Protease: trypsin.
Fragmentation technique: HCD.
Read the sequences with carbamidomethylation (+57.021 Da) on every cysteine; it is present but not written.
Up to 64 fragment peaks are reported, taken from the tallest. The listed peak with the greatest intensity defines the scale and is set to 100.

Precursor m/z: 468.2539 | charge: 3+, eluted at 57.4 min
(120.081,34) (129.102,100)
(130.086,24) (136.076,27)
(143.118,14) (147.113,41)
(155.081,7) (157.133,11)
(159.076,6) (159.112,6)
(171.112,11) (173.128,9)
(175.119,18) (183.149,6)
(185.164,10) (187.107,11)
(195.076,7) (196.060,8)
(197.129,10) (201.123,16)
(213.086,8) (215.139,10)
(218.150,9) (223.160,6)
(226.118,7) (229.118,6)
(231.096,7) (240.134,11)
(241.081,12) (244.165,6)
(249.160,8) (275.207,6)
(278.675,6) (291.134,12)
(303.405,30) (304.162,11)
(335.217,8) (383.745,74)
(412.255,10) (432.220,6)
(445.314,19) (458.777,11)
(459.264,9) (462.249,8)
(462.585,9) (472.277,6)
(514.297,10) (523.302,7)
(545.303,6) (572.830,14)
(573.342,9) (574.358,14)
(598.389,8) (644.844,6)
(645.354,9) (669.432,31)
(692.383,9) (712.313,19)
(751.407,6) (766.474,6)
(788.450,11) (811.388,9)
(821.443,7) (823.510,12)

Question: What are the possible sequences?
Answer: EEVEKDVEGLKK - 99%

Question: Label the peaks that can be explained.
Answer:
m/z 129.102: y1-18
m/z 147.113: y1
m/z 130.086: y1-17
m/z 445.314: y4
m/z 712.313: b6-18
m/z 574.358: y5
m/z 572.830: y10^2+
m/z 241.081: b2-18
m/z 458.777: y8^2+
m/z 788.450: y7
m/z 514.297: y9-18^2+
m/z 811.388: b7-18
m/z 462.585: prec-18^3+ M+1
m/z 462.249: prec-18^3+
m/z 523.302: y9^2+
m/z 231.096: a2
m/z 223.160: y4^2+
m/z 278.675: y5-18^2+
m/z 275.207: y2

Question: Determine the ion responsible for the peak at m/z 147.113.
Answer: The peak at m/z 147.113 is the ion y1, which here means the last residue (K), charge 1+.